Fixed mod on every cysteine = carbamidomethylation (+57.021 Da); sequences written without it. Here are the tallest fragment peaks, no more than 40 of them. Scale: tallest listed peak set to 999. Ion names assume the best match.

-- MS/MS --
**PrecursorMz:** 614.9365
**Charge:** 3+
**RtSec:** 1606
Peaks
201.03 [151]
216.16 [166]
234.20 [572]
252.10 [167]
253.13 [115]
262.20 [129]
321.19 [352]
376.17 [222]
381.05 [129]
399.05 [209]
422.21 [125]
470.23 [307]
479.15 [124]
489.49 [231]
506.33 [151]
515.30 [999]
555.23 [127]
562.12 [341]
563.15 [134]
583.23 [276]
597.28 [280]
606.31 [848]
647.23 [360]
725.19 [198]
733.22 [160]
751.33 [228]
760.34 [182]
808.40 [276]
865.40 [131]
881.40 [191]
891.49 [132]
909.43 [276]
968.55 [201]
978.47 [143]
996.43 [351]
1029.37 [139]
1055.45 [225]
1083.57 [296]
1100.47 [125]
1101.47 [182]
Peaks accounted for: y(2) = 262.20; y(3) = 376.17; y(6) = 733.22; b(2) = 252.10; b(3) = 399.05; b(4) = 562.12; b(5) = 725.19; y(7)-H2O++ = 422.21; b(3)-H2O = 381.05; b(4) M+1 = 563.15
What it could be: {"HNFYYQEQDEINDK": "high, 99%"}
Elemental formula: C81H111N21O29
Calculated monoisotopic mass: 1841.7857 Da
Error: +1.1 ppm
Bond coverage: 7 of 13
Protein match: Kanosamine-6-phosphate phosphatase (ntdB, O07565)
Residues: 152-165
Neutral mass: 1841.788 Da
Residues whose order the peaks leave open: H1-N2, Q6-Q8, D9-I11, D13-K14

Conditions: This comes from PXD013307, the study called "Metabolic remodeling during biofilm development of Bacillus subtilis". Source species: Bacillus subtilis subsp. subtilis NCIB 3610 = ATCC 6051 = DSM 10. The sample: strain: NCIB 3610; material: pellicle biofilm cells; time: 28 h. The protein sample was treated with trypsin for digestion. The experiment used HCD for fragmentation. Low-resolution MS/MS; allow 0.5 m/z on fragment masses.